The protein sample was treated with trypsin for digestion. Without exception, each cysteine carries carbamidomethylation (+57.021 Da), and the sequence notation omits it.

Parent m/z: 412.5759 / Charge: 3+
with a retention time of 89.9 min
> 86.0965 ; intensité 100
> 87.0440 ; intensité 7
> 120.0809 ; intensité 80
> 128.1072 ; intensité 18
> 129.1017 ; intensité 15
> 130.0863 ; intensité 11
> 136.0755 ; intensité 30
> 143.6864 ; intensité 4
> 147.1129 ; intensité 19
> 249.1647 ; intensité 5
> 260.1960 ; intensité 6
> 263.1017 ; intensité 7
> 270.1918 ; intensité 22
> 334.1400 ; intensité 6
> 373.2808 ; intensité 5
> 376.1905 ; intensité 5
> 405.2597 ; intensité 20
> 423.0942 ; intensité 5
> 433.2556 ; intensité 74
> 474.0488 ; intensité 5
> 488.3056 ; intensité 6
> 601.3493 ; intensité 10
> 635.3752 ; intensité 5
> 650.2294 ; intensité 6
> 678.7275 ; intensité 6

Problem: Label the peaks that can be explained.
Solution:
m/z 147.11: y1 +K
m/z 260.20: y2 +L
m/z 373.28: y3 +I
m/z 488.31: y4 +D
m/z 635.38: y5 +F
m/z 270.19: b2 +RI
m/z 433.26: b3 +Y
m/z 601.35: b5 +PA
m/z 129.10: y1-H2O
m/z 130.09: y1-NH3
m/z 405.26: a3
m/z 263.10: int. FD
m/z 334.14: int. AFD
m/z 86.10: immonium L/I
m/z 120.08: immonium F
m/z 136.08: immonium Y

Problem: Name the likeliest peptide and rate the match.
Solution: RIYPAFDILK
Confidence in the match: confident
Other contenders: none found

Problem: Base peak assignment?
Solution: The peak at m/z 86.0965 belongs to immonium L/I, i.e. the immonium ion of leucine or isoleucine.

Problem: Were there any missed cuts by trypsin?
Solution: Uncut after R1; total 1.

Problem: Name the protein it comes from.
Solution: Transcription termination factor Rho (rho, P56466, Helicobacter pylori), residues 372 to 381.

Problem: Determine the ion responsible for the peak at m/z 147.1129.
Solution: The signal at m/z 147.1129 is annotated y1: the last residue (K), charge 1+.